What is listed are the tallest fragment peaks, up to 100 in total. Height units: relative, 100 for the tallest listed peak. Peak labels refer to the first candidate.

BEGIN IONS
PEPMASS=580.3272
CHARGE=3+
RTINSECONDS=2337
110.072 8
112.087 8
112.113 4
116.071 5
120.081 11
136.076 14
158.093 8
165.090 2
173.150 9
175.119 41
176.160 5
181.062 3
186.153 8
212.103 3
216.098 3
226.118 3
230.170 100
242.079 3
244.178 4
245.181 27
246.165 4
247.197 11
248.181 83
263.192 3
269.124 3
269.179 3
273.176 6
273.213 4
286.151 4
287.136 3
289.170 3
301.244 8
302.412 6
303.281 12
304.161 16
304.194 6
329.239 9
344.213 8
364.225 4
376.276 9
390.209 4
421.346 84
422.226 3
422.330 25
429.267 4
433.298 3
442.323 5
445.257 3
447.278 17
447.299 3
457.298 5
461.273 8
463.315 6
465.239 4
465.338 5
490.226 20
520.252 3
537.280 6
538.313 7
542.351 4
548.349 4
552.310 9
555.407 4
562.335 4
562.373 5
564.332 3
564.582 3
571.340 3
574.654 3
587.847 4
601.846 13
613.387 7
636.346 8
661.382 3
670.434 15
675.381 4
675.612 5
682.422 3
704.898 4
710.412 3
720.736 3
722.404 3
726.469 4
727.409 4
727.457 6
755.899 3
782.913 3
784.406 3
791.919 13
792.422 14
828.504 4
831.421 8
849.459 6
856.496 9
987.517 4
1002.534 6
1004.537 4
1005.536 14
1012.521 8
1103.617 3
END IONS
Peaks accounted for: 175.119 (y1) | 390.209 (y3) | 537.280 (y4) | 636.346 (y5) | 849.459 (y8) | 1012.521 (y9) | 344.213 (b1) | 457.298 (b2) | 571.340 (b3) | 364.225 (b4++) | 1103.617 (b8) | 552.310 (b8++) | 601.846 (b9++) | 675.381 (b10++) | 158.093 (y1-NH3) | 286.151 (y2-NH3) | 520.252 (y4-NH3) | 710.412 (b4-NH3) | 987.517 (b7-NH3) | 112.087 (imm. R-NH3) | 120.081 (imm. F) | 136.076 (imm. Y) | 230.170 (cleaved tag)
Call: (+229.16)-NLNRYGGVVFSQR
Match probability: 0.99
Also possible: none in contention
Chemical formula: C74[13C]4H124N23[15N]O21
Precursor error: +6.9 ppm
Bonds covered: 9 of 12
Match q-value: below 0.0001
Residues whose order the peaks leave open: G6-V8, S11-Q12

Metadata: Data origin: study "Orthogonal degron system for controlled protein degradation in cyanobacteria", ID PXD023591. The analysed material came from Synechococcus elongatus PCC 7942 = FACHB-805. The sample: strain: PCC 7942; method: TMT labelling, nanoLC-MS/MS Q Exactive HF-X, HCD DDA; mixed conditions: uninduced, 2 h induced, 4 h induced degron system (3 replicates each). Proteins were proteolysed with trypsin.